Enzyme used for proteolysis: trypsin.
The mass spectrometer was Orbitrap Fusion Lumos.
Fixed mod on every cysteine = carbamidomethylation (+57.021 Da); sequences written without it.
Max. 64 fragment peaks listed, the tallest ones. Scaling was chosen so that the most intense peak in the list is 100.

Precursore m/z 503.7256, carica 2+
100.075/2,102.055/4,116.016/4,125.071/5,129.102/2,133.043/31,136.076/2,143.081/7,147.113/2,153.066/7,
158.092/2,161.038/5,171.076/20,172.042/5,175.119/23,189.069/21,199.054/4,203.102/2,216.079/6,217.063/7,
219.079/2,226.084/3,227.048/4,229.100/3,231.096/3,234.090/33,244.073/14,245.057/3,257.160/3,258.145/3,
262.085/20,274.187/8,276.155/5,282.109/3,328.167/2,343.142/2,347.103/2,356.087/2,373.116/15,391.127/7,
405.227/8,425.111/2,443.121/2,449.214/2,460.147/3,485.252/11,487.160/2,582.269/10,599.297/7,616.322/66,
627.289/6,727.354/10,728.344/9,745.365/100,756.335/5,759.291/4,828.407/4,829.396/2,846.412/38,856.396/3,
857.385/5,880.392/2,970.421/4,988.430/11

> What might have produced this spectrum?
1. CTENPMVR, 0.99

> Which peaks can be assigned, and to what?
* 102.055 = imm(E)
* 133.043 = a1
* 158.092 = y1-NH3
* 175.119 = y1
* 203.102 = int(TE-CO)
* 229.100 = int(PM)
* 231.096 = int(TE)
* 234.090 = a2
* 244.073 = b2-H2O
* 257.160 = y2-NH3
* 262.085 = b2
* 274.187 = y2
* 328.167 = int(PMV)
* 343.142 = int(NPM)
* 373.116 = b3-H2O
* 391.127 = b3
* 405.227 = y3
* 485.252 = y4-NH3
* 487.160 = b4-H2O
* 599.297 = y5-NH3
* 616.322 = y5
* 727.354 = y6-H2O
* 728.344 = y6-NH3
* 745.365 = y6
* 828.407 = y7-H2O
* 846.412 = y7

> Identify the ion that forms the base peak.
Peak m/z 745.365 -> y6: the last 6 residues (ENPMVR), charge 1+.

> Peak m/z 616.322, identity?
m/z 616.322 = y5; the last 5 residues (NPMVR), charge 1+.

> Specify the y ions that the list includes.
y1, y2, y3, y5, y6 and y7.

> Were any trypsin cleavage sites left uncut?
No missed sites.